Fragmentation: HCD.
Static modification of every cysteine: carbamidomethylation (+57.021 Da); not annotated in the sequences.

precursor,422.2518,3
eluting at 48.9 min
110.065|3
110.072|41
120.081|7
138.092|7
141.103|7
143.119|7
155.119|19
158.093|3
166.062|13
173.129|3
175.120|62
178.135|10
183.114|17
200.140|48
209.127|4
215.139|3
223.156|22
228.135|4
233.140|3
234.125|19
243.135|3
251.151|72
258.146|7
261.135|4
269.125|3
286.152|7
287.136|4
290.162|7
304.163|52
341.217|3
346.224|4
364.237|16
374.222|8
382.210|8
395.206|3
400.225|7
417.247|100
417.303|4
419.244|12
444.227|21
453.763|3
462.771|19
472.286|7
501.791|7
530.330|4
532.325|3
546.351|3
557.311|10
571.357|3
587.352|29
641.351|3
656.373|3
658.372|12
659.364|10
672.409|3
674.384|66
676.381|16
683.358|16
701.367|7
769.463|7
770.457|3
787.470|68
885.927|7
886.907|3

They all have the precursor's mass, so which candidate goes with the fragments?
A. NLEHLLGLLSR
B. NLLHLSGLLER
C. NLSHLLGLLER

Answer: B
b and y ions that find a matching peak: 3 for A, 11 for B and 7 for C.

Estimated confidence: 99%
Ion assignments: 110.072: imm(H), 158.093: y1-17, 175.120: y1, 200.140: a2, 209.127: y3^2, 215.139: internal LE-28, 223.156: internal LH-28, 228.135: b2, 243.135: internal LE, 251.151: internal LH, 258.146: internal LSG, 286.152: y2-18, 287.136: y2-17, 304.163: y2, 341.217: b3, 364.237: internal LLH, 395.206: internal HLSG, 400.225: y3-17, 417.247: y3, 453.763: y8-18^2, 462.771: y8^2, 472.286: b9-18^2, 530.330: y4, 587.352: y5, 656.373: y6-18, 674.384: y6, 769.463: y7-18, 787.470: y7